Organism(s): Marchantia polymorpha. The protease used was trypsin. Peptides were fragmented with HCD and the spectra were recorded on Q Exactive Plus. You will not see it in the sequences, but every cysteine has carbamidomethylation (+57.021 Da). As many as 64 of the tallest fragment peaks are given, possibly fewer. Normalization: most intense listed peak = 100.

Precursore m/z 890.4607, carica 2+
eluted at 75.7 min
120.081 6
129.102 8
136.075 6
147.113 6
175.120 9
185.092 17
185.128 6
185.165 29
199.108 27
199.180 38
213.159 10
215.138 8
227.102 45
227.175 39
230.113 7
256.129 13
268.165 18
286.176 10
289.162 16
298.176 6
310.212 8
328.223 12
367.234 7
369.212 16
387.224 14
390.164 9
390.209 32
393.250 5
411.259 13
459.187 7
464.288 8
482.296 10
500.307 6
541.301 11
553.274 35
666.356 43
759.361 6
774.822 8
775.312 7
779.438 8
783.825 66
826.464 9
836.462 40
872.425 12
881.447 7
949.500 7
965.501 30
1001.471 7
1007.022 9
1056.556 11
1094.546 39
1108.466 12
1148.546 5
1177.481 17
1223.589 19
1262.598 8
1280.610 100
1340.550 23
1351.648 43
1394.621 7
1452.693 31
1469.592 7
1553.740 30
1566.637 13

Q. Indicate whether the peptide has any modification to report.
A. No, there is none to report.

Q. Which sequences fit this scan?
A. {"ILTTAGEEEGILYTGGR": "99%"}

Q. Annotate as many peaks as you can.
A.
y1 175.120
y3 289.162
y4 390.209
y5 553.274
y6 666.356
y7 779.438
y8 836.462
y9 965.501
y10 1094.546
y11 1223.589
y12 1280.610
y13 1351.648
y14 1452.693
y15 1553.740
b2 227.175
b3 328.223
b5 500.307
b10 1001.471
y12-H2O 1262.598
b3-H2O 310.212
b4-H2O 411.259
b5-H2O 482.296
a2 199.180
p-H2O^2 881.447
internal LT 215.138
internal TAG 230.113
internal LTTA 387.224
immonium Y 136.075

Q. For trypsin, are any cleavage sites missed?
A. Zero.

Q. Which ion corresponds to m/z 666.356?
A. m/z 666.356 is due to y6, that is, the last 6 residues (LYTGGR), charge 1+.